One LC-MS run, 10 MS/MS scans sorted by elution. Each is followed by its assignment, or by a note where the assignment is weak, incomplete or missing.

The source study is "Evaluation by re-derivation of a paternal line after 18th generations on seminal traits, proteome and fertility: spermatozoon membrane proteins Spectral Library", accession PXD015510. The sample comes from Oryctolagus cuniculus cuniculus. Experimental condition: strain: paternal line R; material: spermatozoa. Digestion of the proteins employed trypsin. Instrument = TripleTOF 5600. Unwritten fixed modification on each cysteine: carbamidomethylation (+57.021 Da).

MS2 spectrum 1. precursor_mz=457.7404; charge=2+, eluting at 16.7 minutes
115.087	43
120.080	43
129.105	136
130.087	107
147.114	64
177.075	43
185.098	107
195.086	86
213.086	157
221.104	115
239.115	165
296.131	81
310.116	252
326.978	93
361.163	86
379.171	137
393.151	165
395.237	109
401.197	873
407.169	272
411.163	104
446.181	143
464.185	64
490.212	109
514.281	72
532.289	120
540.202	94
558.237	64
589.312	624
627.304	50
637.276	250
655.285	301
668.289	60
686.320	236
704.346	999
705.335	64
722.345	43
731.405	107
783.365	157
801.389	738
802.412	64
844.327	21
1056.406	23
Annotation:
147.114: y1+ +K
532.289: y4+ +HTF
589.312: y5+ +G
704.346: y6+ +D
801.389: y7+ +P
401.197: y7++
130.087: y1-NH3+
514.281: y4-H2O+
686.320: y6-H2O+
783.365: y7-H2O+
195.086: internal-GH
213.086: internal-PD
221.104: internal-HT-H2O
239.115: internal-HT
310.116: internal-DGH
407.169: internal-PDGH
411.163: internal-DGHT
655.285: internal-PDGHTF
120.080: immonium F
Suggested sequence: LPDGHTFK
Assignment confidence: near certain

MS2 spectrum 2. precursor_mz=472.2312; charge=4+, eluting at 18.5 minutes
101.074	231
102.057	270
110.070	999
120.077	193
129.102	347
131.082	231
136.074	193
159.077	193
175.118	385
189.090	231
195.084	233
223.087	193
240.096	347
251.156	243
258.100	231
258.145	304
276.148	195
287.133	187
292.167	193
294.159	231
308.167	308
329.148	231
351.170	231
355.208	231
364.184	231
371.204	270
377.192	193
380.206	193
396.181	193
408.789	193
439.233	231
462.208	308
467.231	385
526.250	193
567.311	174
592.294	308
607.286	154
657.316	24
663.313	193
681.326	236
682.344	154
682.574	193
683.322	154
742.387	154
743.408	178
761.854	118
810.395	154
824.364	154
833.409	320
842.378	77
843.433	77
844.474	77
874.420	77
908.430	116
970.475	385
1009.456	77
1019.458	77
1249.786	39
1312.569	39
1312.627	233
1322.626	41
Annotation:
526.250: y4+
663.313: y5+ +H
833.409: y7+ +GL
970.475: y8+ +H
592.294: y11++ +GGV
1312.627: y12+ +E
189.090: b2+ +TS
129.102: y1-H2O+
258.145: y2-H2O+
761.854: y14-NH3++
329.148: b4-H2O+
287.133: internal-SAQ
110.070: immonium H
136.074: immonium Y
Suggested sequence: TSSAQVEGGVHGLHSYEK
Assignment confidence: very likely

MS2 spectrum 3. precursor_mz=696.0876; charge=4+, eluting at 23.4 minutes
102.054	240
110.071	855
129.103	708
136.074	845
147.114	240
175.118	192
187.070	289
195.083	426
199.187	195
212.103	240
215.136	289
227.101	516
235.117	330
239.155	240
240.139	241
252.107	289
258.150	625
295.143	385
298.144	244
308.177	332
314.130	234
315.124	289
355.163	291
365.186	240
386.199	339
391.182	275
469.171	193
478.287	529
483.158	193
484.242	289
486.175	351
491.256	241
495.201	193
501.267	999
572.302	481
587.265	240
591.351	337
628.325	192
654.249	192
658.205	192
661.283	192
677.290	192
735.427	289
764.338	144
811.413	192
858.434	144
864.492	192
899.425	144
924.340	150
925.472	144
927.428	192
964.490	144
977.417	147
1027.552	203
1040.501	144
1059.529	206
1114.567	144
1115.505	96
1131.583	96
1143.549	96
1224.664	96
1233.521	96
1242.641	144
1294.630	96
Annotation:
147.114: y1+ +K
501.267: y4+ +PEQ
572.302: y5+ +A
308.177: b3+ +LGH
478.287: b5+ +GL
591.351: b6+ +L
735.427: b8+ +SG
1114.567: b11+ +EYS
1242.641: b12+ +K
129.103: y1-H2O+
258.150: y2-NH3+
386.199: y3-H2O+
484.242: y4-NH3+
811.413: y7-H2O+
677.290: y13-H2O++
1143.549: y22-H2O++
1224.664: b12-H2O+
298.144: internal-APE
355.163: internal-PEQ
110.071: immonium H
136.074: immonium Y
Suggested sequence: LGHGLLSGEYSKPAPESGDGEQAPEQK
Assignment confidence: very likely

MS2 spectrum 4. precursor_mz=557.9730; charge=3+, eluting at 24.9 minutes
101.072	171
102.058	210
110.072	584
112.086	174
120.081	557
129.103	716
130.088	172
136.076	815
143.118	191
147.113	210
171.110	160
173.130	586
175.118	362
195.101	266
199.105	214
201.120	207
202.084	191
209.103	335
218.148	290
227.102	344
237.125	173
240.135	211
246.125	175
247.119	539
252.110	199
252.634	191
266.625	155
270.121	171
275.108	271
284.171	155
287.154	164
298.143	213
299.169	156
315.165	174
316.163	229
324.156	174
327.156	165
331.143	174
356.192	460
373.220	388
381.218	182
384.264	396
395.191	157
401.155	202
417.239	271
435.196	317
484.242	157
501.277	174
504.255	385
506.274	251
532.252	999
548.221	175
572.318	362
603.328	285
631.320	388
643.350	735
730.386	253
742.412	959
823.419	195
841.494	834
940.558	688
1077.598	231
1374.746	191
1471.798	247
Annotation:
175.118: y1+ +R
373.220: y3+ +PT
501.277: y4+ +Q
572.318: y5+ +A
643.350: y6+ +A
742.412: y7+ +V
841.494: y8+ +V
940.558: y9+ +V
1077.598: y10+ +H
1374.746: y13+ +PEA
1471.798: y14+ +P
201.120: b2+ +SL
356.192: y3-NH3+
484.242: y4-NH3+
173.130: a2+
324.156: internal-PPE
395.191: internal-PPEA
435.196: internal-PEAH
532.252: internal-PPEAH
631.320: internal-PPEAHV
101.072: immonium Q
110.072: immonium H
112.086: immonium R-NH3
Suggested sequence: SLPPEAHVVVAAQPTR
Assignment confidence: very likely

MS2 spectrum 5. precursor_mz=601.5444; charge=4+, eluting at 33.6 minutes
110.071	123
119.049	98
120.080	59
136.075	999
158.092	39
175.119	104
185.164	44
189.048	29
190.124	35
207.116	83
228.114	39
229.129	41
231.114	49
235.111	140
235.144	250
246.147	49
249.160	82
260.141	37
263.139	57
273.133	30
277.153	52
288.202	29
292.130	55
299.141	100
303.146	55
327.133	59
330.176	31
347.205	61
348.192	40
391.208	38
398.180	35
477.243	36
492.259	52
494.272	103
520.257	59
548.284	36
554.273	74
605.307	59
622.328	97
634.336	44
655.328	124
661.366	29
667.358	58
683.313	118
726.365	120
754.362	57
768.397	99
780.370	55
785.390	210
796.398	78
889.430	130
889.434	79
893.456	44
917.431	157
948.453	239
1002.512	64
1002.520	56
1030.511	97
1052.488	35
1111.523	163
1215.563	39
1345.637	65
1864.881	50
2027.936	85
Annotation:
175.119: y1+ +R
347.205: y3+ +TA
494.272: y4+ +F
622.328: y5+ +Q
785.390: y6+ +Y
948.453: y7+ +Y
1111.523: y8+ +Y
1345.637: y10+ +PH
1864.881: y14+
2027.936: y15+ +Y
263.139: b2+ +YV
158.092: y1-NH3+
229.129: y2-NH3+
330.176: y3-NH3+
477.243: y4-NH3+
605.307: y5-NH3+
235.144: a2+
249.160: internal-IY-CO
277.153: internal-IY
292.130: internal-YQ
299.141: internal-YY-CO
327.133: internal-YY
348.192: internal-IYA
391.208: internal-AYR
398.180: internal-PHY
554.273: internal-YAYR
110.071: immonium H
120.080: immonium F
136.075: immonium Y
Suggested sequence: YVIYAYREPHYYYQFTAR
Assignment confidence: near certain

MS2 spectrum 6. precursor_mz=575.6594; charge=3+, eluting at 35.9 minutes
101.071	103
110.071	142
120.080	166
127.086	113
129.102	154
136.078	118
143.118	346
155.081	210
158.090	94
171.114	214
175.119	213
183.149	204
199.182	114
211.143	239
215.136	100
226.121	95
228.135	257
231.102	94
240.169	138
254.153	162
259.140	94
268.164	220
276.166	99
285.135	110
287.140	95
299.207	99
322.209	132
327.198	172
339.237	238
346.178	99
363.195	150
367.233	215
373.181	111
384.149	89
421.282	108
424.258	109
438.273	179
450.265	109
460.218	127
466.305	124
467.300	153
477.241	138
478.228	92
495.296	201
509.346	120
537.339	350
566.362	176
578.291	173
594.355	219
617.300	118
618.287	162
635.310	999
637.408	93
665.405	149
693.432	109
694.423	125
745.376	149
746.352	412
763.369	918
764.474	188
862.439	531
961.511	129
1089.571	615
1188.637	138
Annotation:
175.119: y1+ +R
276.166: y2+ +T
363.195: y3+ +S
477.241: y4+ +N
578.291: y5+ +T
635.310: y6+ +G
763.369: y7+ +Q
862.439: y8+ +V
961.511: y9+ +V
1089.571: y11+ +GA
1188.637: y12+ +V
171.114: b2+ +AV
327.198: b4+ +VG
424.258: b5+ +P
537.339: b6+ +L
693.432: b8+ +VG
764.474: b9+ +A
158.090: y1-NH3+
259.140: y2-NH3+
346.178: y3-NH3+
460.218: y4-NH3+
617.300: y6-H2O+
618.287: y6-NH3+
746.352: y7-NH3+
373.181: y7-H2O++
143.118: a2+
299.207: a4+
509.346: a6+
127.086: internal-GP-CO
155.081: internal-GP
183.149: internal-PL-CO
211.143: internal-PL
228.135: internal-VQ
268.164: internal-GPL
367.233: internal-VGPL
438.273: internal-PLVGA
101.071: immonium Q
Suggested sequence: AVVGPLVGAVVQGTNSTR
Assignment confidence: near certain

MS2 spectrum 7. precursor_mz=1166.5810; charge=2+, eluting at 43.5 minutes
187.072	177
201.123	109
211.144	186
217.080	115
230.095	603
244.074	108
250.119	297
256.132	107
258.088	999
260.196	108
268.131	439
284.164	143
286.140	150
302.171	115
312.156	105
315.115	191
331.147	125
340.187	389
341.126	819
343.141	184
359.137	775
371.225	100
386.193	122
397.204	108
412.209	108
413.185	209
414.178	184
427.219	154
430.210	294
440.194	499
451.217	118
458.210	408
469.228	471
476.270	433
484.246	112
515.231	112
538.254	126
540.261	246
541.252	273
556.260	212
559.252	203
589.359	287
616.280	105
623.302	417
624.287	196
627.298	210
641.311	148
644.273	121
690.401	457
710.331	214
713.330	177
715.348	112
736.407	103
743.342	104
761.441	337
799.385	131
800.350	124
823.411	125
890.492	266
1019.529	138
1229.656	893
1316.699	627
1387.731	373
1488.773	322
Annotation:
260.196: y2+ +LK
476.270: y4+ +SE
589.359: y5+ +L
690.401: y6+ +T
761.441: y7+ +A
890.492: y8+ +E
1019.529: y9+ +E
1229.656: y11+ +PL
1316.699: y12+ +S
1387.731: y13+ +A
1488.773: y14+ +T
187.072: b2+ +GE
286.140: b3+ +V
644.273: b6+ +PCT
743.342: b7+ +V
371.225: y3-H2O+
268.131: b3-H2O+
616.280: a6+
715.348: a7+
256.132: internal-ASP
302.171: internal-TVT
340.187: internal-PLE
341.126: internal-PCT-H2O
359.137: internal-PCT
427.219: internal-SPLE
458.210: internal-VPCT
469.228: internal-PLEE
559.252: internal-PCTVT
641.311: internal-PLEEAT
Suggested sequence: GEVPCTVTTASPLEEATLSELK
Assignment confidence: near certain

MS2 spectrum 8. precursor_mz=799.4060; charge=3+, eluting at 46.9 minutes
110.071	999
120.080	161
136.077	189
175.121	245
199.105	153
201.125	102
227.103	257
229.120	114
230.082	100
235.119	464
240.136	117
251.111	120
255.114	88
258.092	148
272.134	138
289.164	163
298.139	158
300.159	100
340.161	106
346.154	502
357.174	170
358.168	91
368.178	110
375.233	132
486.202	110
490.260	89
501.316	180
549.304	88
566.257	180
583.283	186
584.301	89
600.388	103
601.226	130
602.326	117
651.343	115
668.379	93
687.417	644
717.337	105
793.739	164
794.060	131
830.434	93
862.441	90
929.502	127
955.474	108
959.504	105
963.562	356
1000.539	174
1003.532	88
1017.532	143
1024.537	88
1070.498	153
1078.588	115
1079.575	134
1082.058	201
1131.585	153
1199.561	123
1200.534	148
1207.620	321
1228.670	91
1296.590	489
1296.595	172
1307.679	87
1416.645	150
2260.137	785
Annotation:
175.121: y1+ +R
289.164: y2+ +N
501.316: y4+ +VL
600.388: y5+ +V
687.417: y6+ +S
963.562: y8+ +YL
1078.588: y9+ +D
1207.620: y10+ +E
235.119: b2+ +HP
717.337: b12++
272.134: y2-NH3+
830.434: y14-NH3++
346.154: b3-H2O+
1416.645: b12-NH3+
793.739: p-NH3+++
201.125: internal-LS
227.103: internal-PE
229.120: internal-VE
258.092: internal-PC
298.139: internal-PEA
486.202: internal-PCVE
583.283: internal-PEAER
601.226: internal-PCVED
110.071: immonium H
136.077: immonium Y
Suggested sequence: HPEAERLPCVEDYLSVVLNR
Assignment confidence: very likely

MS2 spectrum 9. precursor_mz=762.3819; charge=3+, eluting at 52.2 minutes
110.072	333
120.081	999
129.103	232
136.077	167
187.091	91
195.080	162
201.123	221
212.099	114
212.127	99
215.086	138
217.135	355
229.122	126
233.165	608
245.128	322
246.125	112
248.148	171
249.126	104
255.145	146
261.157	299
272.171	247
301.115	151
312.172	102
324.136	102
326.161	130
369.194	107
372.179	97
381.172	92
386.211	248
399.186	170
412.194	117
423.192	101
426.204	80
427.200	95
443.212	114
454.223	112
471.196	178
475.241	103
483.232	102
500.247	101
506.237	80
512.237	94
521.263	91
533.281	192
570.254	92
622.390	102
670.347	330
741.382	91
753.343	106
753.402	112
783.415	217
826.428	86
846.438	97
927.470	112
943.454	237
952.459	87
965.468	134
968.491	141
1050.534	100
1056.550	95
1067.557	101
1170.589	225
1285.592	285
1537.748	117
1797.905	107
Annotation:
272.171: y2+ +PR
386.211: y3+ +N
533.281: y4+ +F
670.347: y5+ +H
783.415: y6+ +L
943.454: y7+ +C
1056.550: y8+ +L
1170.589: y9+ +N
1285.592: y10+ +D
261.157: b2+ +FI
255.145: y2-NH3+
369.194: y3-NH3+
233.165: a2+
301.115: internal-GQD
110.072: immonium H
120.081: immonium F
Suggested sequence: FIVNLGQDIDNLCLHFNPR
Assignment confidence: very likely

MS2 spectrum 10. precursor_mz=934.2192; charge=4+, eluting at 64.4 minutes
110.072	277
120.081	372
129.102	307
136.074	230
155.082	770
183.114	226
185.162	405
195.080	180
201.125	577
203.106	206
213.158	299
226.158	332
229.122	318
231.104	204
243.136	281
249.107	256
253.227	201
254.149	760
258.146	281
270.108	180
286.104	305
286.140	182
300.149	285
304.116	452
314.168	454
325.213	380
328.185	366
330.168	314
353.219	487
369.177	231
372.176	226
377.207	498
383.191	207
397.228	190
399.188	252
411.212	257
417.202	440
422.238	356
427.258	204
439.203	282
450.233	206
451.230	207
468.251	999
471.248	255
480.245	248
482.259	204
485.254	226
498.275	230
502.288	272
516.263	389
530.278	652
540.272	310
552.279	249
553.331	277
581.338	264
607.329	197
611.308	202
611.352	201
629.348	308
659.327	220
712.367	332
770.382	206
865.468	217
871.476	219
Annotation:
377.207: y3+ +TEK
540.272: y4+ +Y
213.158: b2+ +IV
516.263: b5+ +STD
629.348: b6+ +L
871.476: b8+ +LE
129.102: y1-H2O+
258.146: y2-H2O+
611.352: b6-H2O+
185.162: a2+
110.072: immonium H
120.081: immonium F
136.074: immonium Y
Suggested sequence: IVSTDLLEALSLPGVVDIVTAEHLQDGNM(ox)FYTEK
Assignment confidence: toss-up